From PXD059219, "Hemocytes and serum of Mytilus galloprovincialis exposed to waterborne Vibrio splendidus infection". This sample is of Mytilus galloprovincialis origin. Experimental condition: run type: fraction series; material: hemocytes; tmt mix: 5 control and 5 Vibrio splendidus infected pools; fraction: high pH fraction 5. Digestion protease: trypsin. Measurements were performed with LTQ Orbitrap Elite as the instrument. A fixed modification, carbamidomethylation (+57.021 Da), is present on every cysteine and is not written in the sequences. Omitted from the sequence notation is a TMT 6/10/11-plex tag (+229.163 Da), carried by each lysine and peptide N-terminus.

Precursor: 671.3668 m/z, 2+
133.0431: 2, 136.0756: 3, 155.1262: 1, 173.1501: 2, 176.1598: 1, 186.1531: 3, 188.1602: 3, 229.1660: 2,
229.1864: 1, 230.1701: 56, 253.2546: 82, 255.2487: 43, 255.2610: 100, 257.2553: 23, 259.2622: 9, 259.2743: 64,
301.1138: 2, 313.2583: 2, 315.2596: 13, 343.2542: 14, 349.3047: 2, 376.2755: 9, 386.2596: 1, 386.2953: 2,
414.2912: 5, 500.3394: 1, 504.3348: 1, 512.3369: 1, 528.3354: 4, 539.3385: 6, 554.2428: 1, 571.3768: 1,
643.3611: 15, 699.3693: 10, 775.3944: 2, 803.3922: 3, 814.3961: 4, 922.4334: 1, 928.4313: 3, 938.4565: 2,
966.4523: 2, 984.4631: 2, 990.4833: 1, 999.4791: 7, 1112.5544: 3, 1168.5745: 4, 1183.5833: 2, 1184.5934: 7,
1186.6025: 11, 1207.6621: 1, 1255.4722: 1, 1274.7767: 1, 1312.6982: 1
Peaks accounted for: 376.2755 = y1, 539.3385 = y2, 699.3693 = y3, 814.3961 = y4, 928.4313 = y5, 999.4791 = y6, 343.2542 = b1, 414.2912 = b2, 528.3354 = b3, 643.3611 = b4, 803.3922 = b5, 966.4523 = b6, 315.2596 = a1, 386.2953 = a2, 500.3394 = a3, 775.3944 = a5, 938.4565 = a6, 133.0431 = C(cam) immonium, 136.0756 = Y immonium, 230.1701 = whole tag
Best hit: LANDCYK
Confidence in the match: 95%
Calculated monoisotopic mass: 1340.7164 Da; Mass error: +2.0 ppm; Order not fixed by the main ion series: none